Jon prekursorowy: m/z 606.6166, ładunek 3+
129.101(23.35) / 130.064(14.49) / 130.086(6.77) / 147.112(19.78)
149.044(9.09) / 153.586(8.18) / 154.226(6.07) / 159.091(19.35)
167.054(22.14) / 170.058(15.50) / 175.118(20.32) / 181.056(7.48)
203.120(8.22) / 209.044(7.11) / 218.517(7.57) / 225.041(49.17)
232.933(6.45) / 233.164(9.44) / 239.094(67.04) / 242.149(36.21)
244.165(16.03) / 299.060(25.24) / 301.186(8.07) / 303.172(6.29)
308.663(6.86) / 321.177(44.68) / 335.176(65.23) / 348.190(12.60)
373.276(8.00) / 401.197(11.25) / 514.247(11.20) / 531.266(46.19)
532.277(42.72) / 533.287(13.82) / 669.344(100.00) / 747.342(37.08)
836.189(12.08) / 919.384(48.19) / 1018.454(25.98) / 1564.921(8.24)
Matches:
#1 IRFDHMVGDSEPMQR [firm, 99%]
Modifications: none
Elemental formula: C76H120N24O24S2
Monoisotopic mass: 1816.8349 Da
Error: -3.8 ppm
Intensity explained: 44%
Bond coverage: 8 of 14
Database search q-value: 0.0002
Source protein: Acetoacetate metabolism regulatory protein AtoC (atoC, A0A0K2GGS6)
Position in protein: 140-154
Taxon: Nitrospira moscoviensis
Stretches of unproven order: I1-D4, G8-D9, S10-E11, P12-M13
What each peak is: 175.118 (y1), 303.172 (y2), 335.176 (b5(2+)), 514.247 (y4-NH3), 531.266 (y4), 532.277 (b4), 669.344 (b5), 747.342 (y6), 919.384 (y8), 1018.454 (y9)

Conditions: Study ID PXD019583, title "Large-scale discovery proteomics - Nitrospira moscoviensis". The origin of the sample is Nitrospira moscoviensis. Sample details: run type: fraction series; strain: M-1; genome: NZ_CP011801.1; material: cells; medium: NOB mineral salts medium with nitrite; setting: membrane bioreactor, steady state; extract: soluble protein fraction, high pH reversed-phase fractionated; fraction: high pH fraction 5. Digestion of the proteins employed trypsin. The peptides were measured on Q Exactive.